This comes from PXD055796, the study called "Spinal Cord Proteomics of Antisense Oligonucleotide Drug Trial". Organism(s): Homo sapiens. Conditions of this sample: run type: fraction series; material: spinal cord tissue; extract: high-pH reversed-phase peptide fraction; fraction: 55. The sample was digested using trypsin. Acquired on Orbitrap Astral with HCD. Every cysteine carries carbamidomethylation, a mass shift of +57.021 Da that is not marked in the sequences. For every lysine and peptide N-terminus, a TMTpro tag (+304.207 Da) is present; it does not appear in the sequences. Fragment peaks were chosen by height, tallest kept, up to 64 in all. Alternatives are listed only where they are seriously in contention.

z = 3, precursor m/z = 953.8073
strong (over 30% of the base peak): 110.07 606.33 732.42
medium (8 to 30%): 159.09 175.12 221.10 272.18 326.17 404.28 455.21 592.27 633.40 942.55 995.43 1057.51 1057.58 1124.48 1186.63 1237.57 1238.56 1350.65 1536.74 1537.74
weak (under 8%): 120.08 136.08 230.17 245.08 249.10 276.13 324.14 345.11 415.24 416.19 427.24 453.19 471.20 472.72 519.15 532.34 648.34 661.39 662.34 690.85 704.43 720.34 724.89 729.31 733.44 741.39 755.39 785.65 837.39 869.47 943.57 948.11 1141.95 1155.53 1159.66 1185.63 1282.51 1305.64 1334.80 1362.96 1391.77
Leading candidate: VQEAPIDEHWIIECNDGVFQR
Certainty: secure
Other possibilities: none
Elemental formula: C120[13C]7H192N32[15N]2O39S; Intensity explained: 72%; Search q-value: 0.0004; Protein: Guanidinoacetate N-methyltransferase (GAMT, Q14353); Taxon: Homo sapiens; Measured neutral mass: 2858.400 Da; Residues whose order the peaks leave open: P5-I6, C14-D16, G17-Q20
Fragment matches:
m/z 110.07: immonium H
m/z 120.08: immonium F
m/z 159.09: immonium W
m/z 175.12: y1
m/z 245.08: internal-DE
m/z 276.13: internal-FQ
m/z 324.14: internal-HW
m/z 326.17: internal-PID
m/z 404.28: b1
m/z 453.19: internal-EHW
m/z 455.21: internal-PIDE
m/z 519.15: internal-ECND
m/z 532.34: b2
m/z 592.27: internal-PIDEH
m/z 606.33: y5
m/z 633.40: a3
m/z 661.39: b3
m/z 662.34: b9²⁺
m/z 704.43: a4
m/z 732.42: b4
m/z 755.39: b10²⁺
m/z 837.39: y13²⁺
m/z 942.55: b6
m/z 995.43: y8
m/z 1057.58: b7
m/z 1124.48: y9
m/z 1155.53: y19-H2O²⁺
m/z 1186.63: b8
m/z 1237.57: y10
m/z 1350.65: y11
m/z 1536.74: y12
m/z 1537.74: y12 M+1